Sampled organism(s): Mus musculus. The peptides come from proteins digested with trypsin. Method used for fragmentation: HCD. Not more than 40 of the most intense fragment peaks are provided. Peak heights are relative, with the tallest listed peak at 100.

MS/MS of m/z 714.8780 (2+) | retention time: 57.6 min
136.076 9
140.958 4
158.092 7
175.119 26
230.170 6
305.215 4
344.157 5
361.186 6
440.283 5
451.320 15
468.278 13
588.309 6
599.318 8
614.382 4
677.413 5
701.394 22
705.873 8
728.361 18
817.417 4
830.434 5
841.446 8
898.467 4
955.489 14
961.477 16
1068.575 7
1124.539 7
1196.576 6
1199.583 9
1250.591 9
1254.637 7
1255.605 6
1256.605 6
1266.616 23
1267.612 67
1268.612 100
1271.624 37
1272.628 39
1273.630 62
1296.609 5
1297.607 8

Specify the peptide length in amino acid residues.
Residues: 10.

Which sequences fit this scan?
(tmtpro)-YMELGGLGER
How sure: 99%

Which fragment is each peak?
136.08 is imm Y, 158.09 is y1-17, 175.12 is y1, 305.22 is cleaved tag, 344.16 is y3-17, 361.19 is y3, 440.28 is a1, 468.28 is b1, 588.31 is y6, 599.32 is b2, 701.39 is y7, 705.87 is prec-18^2+, 728.36 is b3, 830.43 is y8, 841.45 is b4, 898.47 is b5, 955.49 is b6, 961.48 is y9, 1068.58 is b7, 1254.64 is b9

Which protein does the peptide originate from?
Sodium/potassium-transporting ATPase subunit alpha-2 (Atp1a2, Q6PIE5), residues 539 to 548 (other genes whose proteins hold it: 1).

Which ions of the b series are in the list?
b1, b2, b3, b4, b5, b6, b7 and b9.

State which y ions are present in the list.
y1, y3, y6, y7, y8 and y9.